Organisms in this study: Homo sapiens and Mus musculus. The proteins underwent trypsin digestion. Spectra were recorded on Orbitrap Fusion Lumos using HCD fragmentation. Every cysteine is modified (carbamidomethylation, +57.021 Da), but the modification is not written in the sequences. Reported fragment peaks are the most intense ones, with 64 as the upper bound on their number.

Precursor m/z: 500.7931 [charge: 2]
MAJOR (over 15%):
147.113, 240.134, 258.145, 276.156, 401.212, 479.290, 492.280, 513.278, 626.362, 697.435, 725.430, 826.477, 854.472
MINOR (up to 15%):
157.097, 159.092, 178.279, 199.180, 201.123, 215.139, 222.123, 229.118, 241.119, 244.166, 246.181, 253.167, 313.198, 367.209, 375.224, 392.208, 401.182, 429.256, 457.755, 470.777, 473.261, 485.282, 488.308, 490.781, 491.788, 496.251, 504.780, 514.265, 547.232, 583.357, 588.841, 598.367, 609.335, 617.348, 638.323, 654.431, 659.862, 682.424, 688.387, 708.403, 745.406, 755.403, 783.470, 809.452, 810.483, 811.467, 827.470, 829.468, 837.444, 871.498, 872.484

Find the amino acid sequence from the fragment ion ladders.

Precursor: m/z 500.7931; charge: 2+; neutral mass: 999.572 Da.

y series, read from the C-terminus, starting from water plus a proton (19.018):
y1 147.113: +128.095 = K
y2 276.156: +129.043 = E
y3 375.224: +99.068 = V
y4 488.308: +113.084 = L/I
y5 617.348: +129.040 = E
y6 688.387: +71.039 = A
Step from the last y ion to MH+: 312.19 = tentatively R + R

From a start of one proton (1.007), the b ions read from the N-terminal end:
b(n) 157.097: +156.090 = possibly R, or G + V
b(n) 313.198: +156.101 = R
b(n) 513.278: +200.080 = possibly A + E
b(n) 626.362: +113.084 = L/I
b(n) 725.430: +99.068 = V
b(n) 854.472: +129.042 = E
Going from the last b ion to the whole peptide (MH+ minus water): 128.10 = K

That gives [156.090]RAELVEK; these steps do not settle the rest. Leu and Ile weigh the same, so both are written L.

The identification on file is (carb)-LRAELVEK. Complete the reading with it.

The gap of 156.090 is (carb)-L, calculated 156.090.
Calculated mass 999.571 Da; observed 999.572 Da.

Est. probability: 0.90
Explained peaks: 725.430 b6, 854.472 b7, 626.362 b5, 147.113 y1, 258.145 y2-H2O, 276.156 y2, 492.280 precursor-NH3++, 697.435 a6, 513.278 b4, 826.477 y7-H2O, 837.444 b7-NH3, 491.788 precursor-H2O++, 375.224 y3, 688.387 y6, 488.308 y4, 496.251 b4-NH3, 598.367 a5, 708.403 b6-NH3, 827.470 y7-NH3, 313.198 b2, 201.123 VE-CO internal, 609.335 b5-NH3, 229.118 VE internal, 485.282 a4, 617.348 y5, 157.097 b1, 367.209 b3-NH3